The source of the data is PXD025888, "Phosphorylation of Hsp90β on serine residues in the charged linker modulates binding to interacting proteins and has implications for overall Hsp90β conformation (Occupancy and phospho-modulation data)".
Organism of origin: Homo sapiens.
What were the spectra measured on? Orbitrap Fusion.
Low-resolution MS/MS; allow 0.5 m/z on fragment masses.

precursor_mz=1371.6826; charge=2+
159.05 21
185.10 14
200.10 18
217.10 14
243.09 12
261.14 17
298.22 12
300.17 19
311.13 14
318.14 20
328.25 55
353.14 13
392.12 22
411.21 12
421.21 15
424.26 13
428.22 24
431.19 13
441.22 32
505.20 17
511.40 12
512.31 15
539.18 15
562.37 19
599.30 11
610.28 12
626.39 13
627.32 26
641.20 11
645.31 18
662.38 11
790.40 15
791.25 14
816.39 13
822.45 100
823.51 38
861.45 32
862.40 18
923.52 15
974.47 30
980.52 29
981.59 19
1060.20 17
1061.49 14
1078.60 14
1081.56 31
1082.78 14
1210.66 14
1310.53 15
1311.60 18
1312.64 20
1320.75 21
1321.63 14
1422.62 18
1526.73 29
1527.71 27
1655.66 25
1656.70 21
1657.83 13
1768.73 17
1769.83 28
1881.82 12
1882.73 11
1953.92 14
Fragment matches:
  318.14 y2
  431.19 y3
  562.37 y4
  822.45 y6
  923.52 y7
  980.52 y8
  1081.56 y9
  1210.66 y10
  1311.60 y11
  1526.73 y13
  1655.66 y14
  1768.73 y15
  1881.82 y16
  200.10 b2
  328.25 b3
  441.22 b4
  627.32 b5
  790.40 b6
  861.45 b7
  974.47 b8
  1422.62 y12-NH3
  311.13 b3-NH3
  424.26 b4-NH3
  610.28 b5-NH3
  599.30 a5
  300.17 a3 or y2-H2O
  159.05 W immonium
  823.51 y6 isotope
  862.40 b7 isotope
  981.59 y8 isotope
  1527.71 y13 isotope
  1656.70 y14 isotope
  1882.73 y16 isotope
Possible peptides: {"AQQLWYAIIESQTETGTPYMLYK[Label:13C(6)15N(2)]": 0.99}
Elemental formula: C120[13C]6H188N26[15N]2O38S | Calculated mass: 2741.3502 Da | Cleavages seen: 18 of 22 | Protein match: Ribonucleoside-diphosphate reductase large subunit (RRM1, P23921) | Location: 386-408 | Precursor neutral mass: 2741.351 Da